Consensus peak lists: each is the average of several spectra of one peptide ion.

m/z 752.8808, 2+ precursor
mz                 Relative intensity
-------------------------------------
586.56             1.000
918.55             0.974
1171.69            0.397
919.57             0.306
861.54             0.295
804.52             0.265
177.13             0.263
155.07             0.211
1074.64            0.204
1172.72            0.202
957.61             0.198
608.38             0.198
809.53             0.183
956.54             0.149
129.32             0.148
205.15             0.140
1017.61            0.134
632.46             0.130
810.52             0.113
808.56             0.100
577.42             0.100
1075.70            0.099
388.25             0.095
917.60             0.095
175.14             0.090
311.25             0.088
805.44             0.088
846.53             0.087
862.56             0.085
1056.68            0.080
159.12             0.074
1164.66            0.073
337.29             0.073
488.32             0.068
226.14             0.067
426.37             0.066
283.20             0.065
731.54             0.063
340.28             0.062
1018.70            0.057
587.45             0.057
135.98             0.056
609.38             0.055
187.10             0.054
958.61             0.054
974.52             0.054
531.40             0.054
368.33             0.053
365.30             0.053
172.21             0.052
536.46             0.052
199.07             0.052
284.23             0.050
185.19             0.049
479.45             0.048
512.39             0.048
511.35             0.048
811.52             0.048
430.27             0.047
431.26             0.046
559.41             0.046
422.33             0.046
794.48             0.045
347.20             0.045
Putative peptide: GFEPGVGGPVGYGGVR 0.99
Molecular formula: C68H101N19O20
Calculated monoisotopic mass: 1503.7470 Da
Share of listed intensity explained: 62%
Bond coverage: 10 of 15
Residues whose order the peaks leave open: G1-F2, P9-V10, G11-Y12, G13-V15
Marked peaks:
175.14,y1+
177.13,a2+
187.10,b2-H2O+
205.15,b2+
388.25,y4+
488.32,b5+
559.41,a6+
586.56,y13++
608.38,y6+
609.38,y6+ isotope
804.52,y8+
805.44,y8+ isotope
861.54,y9+
862.56,y9+ isotope
918.55,y10+
919.57,y10+ isotope
1017.61,y11+
1018.70,y11+ isotope
1056.68,y12-H2O+
1074.64,y12+
1075.70,y12+ isotope
1171.69,y13+
1172.72,y13+ isotope

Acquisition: The analysed material came from Zea mays. Spectra were acquired by HCD fragmentation. Fragment m/z values are accurate only to about 0.5.